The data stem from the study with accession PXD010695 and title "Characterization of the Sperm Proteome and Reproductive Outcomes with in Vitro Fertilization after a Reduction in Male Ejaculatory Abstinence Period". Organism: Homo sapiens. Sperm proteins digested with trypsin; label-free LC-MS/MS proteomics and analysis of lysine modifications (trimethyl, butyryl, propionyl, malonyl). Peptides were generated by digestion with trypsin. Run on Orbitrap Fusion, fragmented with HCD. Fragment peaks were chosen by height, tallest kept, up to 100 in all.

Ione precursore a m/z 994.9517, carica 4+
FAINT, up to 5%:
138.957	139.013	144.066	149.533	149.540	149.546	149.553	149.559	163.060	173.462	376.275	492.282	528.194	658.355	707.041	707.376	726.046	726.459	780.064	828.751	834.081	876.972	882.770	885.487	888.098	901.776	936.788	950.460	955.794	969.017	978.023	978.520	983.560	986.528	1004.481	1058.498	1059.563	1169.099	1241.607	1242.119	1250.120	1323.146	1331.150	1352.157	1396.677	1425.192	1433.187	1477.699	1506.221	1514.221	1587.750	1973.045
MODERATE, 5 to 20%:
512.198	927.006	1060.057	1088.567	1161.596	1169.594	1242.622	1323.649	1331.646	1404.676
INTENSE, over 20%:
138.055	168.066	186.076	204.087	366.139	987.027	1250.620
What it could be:
1. (tmt)-NLSQDQEHGRK(tmt), glycosylated (about 2206 Da of glycan, composition uncertain), taking the precursor as the M+1 isotope peak (confidence 90%)
Labelled peaks: HexNAc fragment oxonium (138.055), HexNAc fragment oxonium (144.066), HexNAc-2H2O oxonium (168.066), HexNAc-H2O oxonium (186.076), HexNAc oxonium (204.087), HexHexNAc oxonium (366.139), y1 (376.275), y6++ (492.282), HexHexNAcFuc oxonium (512.198), Hex2HexNAc oxonium (528.194), Y1+++ (658.355), Y1+Fuc+++ (707.041), Y1+Fuc+++ iso1 (707.376), Y2+++ (726.046), y4 (726.459), Y3+++ (780.064), Y4+++ (834.081), Y0++ (885.487), Y5+++ (888.098), y6 (983.560), Y1++ (987.027), Y1+Fuc++ (1060.057), Y2++ (1088.567), Y2+Fuc++ (1161.596), Y3++ (1169.594), Y4++ (1250.620), Y5++ (1331.646), Y1 (1973.045)